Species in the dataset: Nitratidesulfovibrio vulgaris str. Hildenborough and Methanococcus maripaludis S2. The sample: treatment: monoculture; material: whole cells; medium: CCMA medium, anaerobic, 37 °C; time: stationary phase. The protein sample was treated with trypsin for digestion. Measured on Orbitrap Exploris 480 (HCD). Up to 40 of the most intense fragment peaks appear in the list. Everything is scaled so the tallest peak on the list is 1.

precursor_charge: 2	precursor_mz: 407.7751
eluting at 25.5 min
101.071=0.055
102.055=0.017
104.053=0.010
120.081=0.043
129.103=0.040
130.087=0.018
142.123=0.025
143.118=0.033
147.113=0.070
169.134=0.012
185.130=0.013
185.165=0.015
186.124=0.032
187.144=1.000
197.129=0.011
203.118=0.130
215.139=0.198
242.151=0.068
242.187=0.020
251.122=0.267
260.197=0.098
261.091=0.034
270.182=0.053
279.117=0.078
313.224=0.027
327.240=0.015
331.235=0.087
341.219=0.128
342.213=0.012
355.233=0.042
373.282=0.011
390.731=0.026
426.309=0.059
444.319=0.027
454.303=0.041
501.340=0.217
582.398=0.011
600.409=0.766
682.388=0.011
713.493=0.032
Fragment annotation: a2 (187.144); y6 (600.409); y5 (501.340); b2 (215.139); VGIA internal (341.219); y2 (260.197); y3 (331.235); y1 (147.113); GIA internal (242.151); y4-H2O (426.309); IVG internal (270.182); GIAL internal (355.233); y1-H2O (129.103); y7 (713.493); y3-H2O (313.224); y4 (444.319); y2-H2O (242.187); y1-NH3 (130.087); IA internal (185.130); b2-H2O (197.129)
Best candidate: TIVGIALK, almost certain
Modified residues: none
Error: +4.0 ppm
Matched intensity: 77%
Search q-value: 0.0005
Protein match: S-layer protein (slp, Q6M088)
Position in protein: 409-416
Measured neutral mass: 813.536 Da
Cleavage: one end was not made by the enzyme
Order not shown by the fragments: none